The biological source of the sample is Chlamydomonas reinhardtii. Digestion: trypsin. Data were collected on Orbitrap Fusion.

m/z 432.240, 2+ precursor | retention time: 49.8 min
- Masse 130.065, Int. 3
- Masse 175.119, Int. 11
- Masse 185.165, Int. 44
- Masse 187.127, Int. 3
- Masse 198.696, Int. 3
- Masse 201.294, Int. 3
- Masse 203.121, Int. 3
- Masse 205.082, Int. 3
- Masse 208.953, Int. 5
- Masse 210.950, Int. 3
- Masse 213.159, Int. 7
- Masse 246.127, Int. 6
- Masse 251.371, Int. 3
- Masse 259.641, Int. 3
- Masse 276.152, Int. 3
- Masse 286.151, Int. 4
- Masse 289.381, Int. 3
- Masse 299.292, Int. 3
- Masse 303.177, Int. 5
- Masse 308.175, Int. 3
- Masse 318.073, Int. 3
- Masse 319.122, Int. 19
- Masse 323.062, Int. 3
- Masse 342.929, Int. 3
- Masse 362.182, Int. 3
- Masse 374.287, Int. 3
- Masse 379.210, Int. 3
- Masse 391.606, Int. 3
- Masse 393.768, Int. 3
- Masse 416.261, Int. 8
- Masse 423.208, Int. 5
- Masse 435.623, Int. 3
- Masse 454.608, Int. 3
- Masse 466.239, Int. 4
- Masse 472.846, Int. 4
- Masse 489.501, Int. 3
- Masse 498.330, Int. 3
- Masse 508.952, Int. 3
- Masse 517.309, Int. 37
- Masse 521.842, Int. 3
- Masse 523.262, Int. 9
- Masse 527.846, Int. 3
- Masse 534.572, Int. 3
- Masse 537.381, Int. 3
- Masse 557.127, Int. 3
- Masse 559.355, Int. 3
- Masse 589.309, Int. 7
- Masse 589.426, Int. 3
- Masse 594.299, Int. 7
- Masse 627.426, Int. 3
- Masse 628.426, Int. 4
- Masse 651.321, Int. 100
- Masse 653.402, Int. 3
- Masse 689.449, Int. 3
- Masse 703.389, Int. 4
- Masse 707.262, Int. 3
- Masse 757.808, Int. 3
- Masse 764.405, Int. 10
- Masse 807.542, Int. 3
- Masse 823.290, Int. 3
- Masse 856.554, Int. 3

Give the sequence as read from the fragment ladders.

The precursor m/z of 432.240 at charge 2+ translates to a neutral mass of 862.465 Da.

y series read C-terminus first; origin at water plus a proton (19.018):
y1 175.119: +156.101 = R
y3 379.210: +204.091 = a mass that would fit F + G
y4 466.239: +87.029 = S
y5 523.262: +57.023 = G
y6 594.299: +71.037 = A
y7 651.321: +57.022 = G
y8 764.405: +113.084 = L/I
Spacing between the final y ion and MH+: 99.07 = V

These steps get as far as VLGAGS[204.091]R, leaving the gaps open. Any L could be I.

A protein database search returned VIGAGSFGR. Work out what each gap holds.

FG weighs 204.090, for the gap of 204.091.
Calculated mass 862.466 Da; observed 862.465 Da.

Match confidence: secure
Peaks accounted for: y1 (175.12); a2 (185.17); b2 (213.16); y3-NH3 (362.18); y3 (379.21); y4 (466.24); y5 (523.26); y6 (594.30); y7 (651.32); y8 (764.41)